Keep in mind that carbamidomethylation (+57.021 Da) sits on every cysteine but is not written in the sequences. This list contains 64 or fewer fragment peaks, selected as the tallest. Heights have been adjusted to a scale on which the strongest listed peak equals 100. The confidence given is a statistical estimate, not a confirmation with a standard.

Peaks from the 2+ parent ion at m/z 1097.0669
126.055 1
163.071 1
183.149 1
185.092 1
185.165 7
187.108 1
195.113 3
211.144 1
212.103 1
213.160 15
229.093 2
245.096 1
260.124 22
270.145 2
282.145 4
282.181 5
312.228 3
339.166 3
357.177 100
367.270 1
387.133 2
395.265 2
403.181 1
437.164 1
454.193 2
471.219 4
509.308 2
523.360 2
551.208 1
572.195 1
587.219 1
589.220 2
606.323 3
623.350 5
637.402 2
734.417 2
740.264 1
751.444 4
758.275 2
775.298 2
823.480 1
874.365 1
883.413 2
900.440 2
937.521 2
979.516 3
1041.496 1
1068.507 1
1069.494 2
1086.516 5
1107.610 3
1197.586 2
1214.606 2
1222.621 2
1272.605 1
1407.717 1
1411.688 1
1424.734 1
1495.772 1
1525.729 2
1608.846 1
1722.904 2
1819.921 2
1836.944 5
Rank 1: VLVSTDGNNWKPLAINNPPSG (confident, 99%)
Bond coverage: 13 of 20
Peptide ends: one end was not made by the enzyme
Fragment assignments:
| m/z | ion |
|---|---|
| 163.071 | y2 |
| 260.124 | y3 |
| 357.177 | y4 |
| 471.219 | y5 |
| 979.516 | y10 |
| 1107.610 | y11 |
| 1407.717 | y13 |
| 213.160 | b2 |
| 312.228 | b3 |
| 900.440 | b9 |
| 1086.516 | b10 |
| 1214.606 | b11 |
| 1424.734 | b13 |
| 1495.772 | b14 |
| 1608.846 | b15 |
| 1722.904 | b16 |
| 1836.944 | b17 |
| 339.166 | y4-18 |
| 454.193 | y5-17 |
| 883.413 | b9-17 |
| 1068.507 | b10-18 |
| 1069.494 | b10-17 |
| 1197.586 | b11-17 |
| 1819.921 | b17-17 |
| 185.165 | a2 |
| 183.149 | internal PL-28 |
| 185.092 | internal PS |
| 187.108 | internal VS |
| 195.113 | internal PP |
| 211.144 | internal PL |
| 212.103 | internal NP |
| 229.093 | internal NN |
| 282.145 | internal PPS |
| 282.181 | internal PLA |
| 395.265 | internal PLAI |
| 403.181 | internal VSTD |
| 509.308 | internal PLAIN |
| 623.350 | internal PLAINN |

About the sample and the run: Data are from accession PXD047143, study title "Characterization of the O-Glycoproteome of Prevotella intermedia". Sample species: Prevotella intermedia ATCC 25611 = DSM 20706. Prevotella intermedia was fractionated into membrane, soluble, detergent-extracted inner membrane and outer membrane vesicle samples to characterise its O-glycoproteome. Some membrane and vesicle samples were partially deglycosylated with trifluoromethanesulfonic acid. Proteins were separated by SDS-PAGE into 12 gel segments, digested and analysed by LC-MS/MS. Experimental condition: strain: ATCC 25611. Cleaved with trypsin. For these measurements the instrument was Orbitrap Fusion Lumos.